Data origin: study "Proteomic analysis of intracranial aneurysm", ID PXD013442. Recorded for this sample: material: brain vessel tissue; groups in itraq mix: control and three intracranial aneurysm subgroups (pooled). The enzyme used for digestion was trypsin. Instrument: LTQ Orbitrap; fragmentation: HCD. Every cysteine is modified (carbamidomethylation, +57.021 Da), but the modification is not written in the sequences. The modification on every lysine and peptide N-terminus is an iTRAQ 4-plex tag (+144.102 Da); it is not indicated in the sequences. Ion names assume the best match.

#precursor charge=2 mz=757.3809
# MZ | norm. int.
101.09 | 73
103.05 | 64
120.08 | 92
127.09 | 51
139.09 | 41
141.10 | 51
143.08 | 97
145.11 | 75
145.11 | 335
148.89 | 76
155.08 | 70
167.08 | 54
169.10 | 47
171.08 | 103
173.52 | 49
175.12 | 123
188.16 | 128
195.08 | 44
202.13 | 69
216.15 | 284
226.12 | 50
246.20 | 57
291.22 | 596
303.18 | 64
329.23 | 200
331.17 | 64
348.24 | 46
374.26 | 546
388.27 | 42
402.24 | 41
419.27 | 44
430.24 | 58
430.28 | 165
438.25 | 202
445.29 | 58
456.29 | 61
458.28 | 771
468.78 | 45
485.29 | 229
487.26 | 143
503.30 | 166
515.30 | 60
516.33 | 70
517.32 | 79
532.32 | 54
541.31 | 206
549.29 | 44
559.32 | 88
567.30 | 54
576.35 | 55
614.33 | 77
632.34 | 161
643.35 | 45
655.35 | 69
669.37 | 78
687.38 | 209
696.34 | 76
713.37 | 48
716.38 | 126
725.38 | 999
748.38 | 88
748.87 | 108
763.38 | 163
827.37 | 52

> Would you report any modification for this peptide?
Yes, this peptide has oxidation on M9.

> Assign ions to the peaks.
[(291.22, "y1"), (438.25, "y2"), (567.30, "y3"), (696.34, "y4"), (827.37, "y5"), (216.15, "b1"), (329.23, "b2"), (458.28, "b3"), (559.32, "b4"), (687.38, "b5"), (374.26, "y2-CH4SO"), (503.30, "y3-CH4SO"), (549.29, "y3-H2O"), (632.34, "y4-CH4SO"), (763.38, "y5-CH4SO"), (541.31, "b4-H2O"), (669.37, "b5-H2O"), (188.16, "a1"), (430.28, "a3"), (725.38, "parent-CH4SO²⁺"), (748.38, "parent-H2O²⁺"), (748.87, "parent-NH3²⁺")]

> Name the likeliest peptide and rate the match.
1. ALETQMEEM(+15.99)K, 99%

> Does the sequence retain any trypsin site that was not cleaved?
There are none.

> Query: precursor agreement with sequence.
With a calculated m/z of 757.3777, the error comes to +4.3 ppm.